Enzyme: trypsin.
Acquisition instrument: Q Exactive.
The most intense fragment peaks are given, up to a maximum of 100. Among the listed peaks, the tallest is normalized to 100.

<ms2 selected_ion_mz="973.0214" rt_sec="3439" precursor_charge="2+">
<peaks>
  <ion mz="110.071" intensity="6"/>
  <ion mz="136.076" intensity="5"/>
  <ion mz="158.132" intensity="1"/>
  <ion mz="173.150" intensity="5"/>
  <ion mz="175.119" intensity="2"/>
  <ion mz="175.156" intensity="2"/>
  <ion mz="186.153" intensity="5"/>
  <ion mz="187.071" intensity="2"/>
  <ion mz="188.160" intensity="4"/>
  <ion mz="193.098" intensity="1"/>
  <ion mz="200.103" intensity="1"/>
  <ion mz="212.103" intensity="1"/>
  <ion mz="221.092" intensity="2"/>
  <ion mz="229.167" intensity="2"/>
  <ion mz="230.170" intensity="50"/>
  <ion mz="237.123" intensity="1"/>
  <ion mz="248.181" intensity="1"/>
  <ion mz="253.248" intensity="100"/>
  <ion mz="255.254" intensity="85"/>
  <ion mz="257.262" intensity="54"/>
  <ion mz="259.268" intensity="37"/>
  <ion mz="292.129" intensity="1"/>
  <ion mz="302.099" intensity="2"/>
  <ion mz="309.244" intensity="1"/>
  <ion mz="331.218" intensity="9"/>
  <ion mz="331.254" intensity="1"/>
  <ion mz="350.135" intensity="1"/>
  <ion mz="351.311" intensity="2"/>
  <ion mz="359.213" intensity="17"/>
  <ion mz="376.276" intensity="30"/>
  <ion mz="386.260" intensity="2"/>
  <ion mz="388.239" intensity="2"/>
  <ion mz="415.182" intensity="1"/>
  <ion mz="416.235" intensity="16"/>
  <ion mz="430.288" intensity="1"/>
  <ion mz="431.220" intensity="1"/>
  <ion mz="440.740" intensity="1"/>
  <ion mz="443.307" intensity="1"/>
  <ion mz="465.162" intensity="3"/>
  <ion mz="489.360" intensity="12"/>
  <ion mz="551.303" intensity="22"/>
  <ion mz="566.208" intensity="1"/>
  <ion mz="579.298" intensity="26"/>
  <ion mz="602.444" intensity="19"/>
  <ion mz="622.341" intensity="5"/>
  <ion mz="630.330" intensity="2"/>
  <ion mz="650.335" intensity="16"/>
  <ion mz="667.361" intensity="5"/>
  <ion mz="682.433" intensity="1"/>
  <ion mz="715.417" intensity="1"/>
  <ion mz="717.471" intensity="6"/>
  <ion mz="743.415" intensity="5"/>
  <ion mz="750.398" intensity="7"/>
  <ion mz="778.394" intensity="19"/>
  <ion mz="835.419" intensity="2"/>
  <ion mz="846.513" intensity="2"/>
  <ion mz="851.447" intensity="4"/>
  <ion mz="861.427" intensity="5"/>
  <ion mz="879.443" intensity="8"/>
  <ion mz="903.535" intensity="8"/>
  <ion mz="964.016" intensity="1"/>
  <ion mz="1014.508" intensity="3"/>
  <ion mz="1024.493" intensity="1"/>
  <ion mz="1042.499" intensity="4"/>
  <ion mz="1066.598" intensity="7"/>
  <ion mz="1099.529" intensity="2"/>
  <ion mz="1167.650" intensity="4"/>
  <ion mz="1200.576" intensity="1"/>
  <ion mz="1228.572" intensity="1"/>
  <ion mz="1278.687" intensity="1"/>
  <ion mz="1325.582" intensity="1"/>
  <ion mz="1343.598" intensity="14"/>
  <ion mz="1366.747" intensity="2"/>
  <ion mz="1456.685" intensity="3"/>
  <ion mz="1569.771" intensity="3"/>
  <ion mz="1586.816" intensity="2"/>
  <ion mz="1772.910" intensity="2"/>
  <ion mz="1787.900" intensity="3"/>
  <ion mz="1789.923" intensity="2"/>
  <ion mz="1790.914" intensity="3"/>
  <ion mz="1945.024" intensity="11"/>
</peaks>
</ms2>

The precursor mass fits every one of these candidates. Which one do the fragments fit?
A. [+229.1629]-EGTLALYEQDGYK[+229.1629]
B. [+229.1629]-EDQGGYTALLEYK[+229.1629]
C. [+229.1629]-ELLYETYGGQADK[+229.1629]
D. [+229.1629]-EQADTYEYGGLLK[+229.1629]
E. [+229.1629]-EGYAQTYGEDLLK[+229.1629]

It's E: [+229.1629]-EGYAQTYGEDLLK[+229.1629].

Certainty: secure, 99%
Ions assigned: 136.076 Y immonium; 230.170 whole tag; 292.129 internal-GYA; 302.099 internal-GED; 331.218 a1; 350.135 internal-YGE; 359.213 b1; 376.276 y1; 388.239 a2; 415.182 internal-GEDL; 416.235 b2; 465.162 internal-YGED; 489.360 y2; 551.303 a3; 579.298 b3; 602.444 y3; 622.341 a4; 650.335 b4; 717.471 y4; 750.398 a5; 778.394 b5; 846.513 y5; 851.447 a6; 861.427 b6-H2O; 879.443 b6; 903.535 y6; 964.016 precursor-H2O 2+; 1014.508 a7; 1024.493 b7-H2O; 1042.499 b7; 1066.598 y7; 1099.529 b8; 1167.650 y8; 1200.576 a9; 1228.572 b9; 1278.687 y9-NH3; 1325.582 b10-H2O; 1343.598 b10; 1366.747 y10; 1456.685 b11; 1569.771 b12; 1586.816 y12; 1945.024 precursor